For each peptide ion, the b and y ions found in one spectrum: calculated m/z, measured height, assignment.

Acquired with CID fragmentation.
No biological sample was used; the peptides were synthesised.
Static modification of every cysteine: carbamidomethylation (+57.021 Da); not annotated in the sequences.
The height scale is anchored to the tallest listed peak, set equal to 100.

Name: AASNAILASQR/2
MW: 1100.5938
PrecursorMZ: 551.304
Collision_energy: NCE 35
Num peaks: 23
175.119 3 y1
230.114 2 b3
303.178 10 y2
344.156 4 b4
344.211 4 y6^2+
379.730 1 y7^2+
390.210 70 y3
415.194 24 b5
436.751 1 y8^2+
461.247 77 y4
480.267 23 y9^2+
515.786 1 y10^2+
528.278 35 b6
574.331 100 y5
641.362 30 b7
687.415 66 y6
712.399 37 b8
758.452 13 y7
799.431 6 b9
872.495 6 y8
927.489 5 b10
959.527 6 y9
1030.564 1 y10

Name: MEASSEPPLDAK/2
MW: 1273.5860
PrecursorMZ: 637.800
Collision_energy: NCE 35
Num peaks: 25
218.150 8 y2
261.090 37 b2
320.687 1 y6^2+
332.127 31 b3
333.177 14 y3
385.208 1 y7^2+
419.159 19 b4
428.724 2 y8^2+
446.261 3 y4
472.240 1 y9^2+
506.192 11 b5
507.759 7 y10^2+
543.314 21 y5
572.280 10 y11^2+
640.366 2 y6
732.287 7 b7
769.409 37 y7
829.340 1 b8
856.441 54 y8
942.424 12 b9
943.473 54 y9
1014.510 100 y10
1057.451 21 b10
1128.488 6 b11
1143.553 5 y11

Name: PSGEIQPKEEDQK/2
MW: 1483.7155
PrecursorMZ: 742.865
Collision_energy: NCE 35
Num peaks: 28
242.114 2 b3
275.171 14 y2
371.156 12 b4
419.227 1 b8^2+
437.219 7 y7^2+
483.748 11 b9^2+
484.240 11 b5
501.249 3 y8^2+
519.241 6 y4
548.269 2 b10^2+
557.791 6 y9^2+
612.299 43 b6
622.312 2 y10^2+
648.284 17 y5
650.823 19 y11^2+
669.812 8 b12^2+
694.339 100 y12^2+
776.378 4 y6
837.446 1 b8
873.431 62 y7
1001.490 7 y8
1095.532 12 b10
1114.574 10 y9
1210.559 53 b11
1243.616 2 y10
1300.638 2 y11
1338.617 11 b12
1387.670 1 y12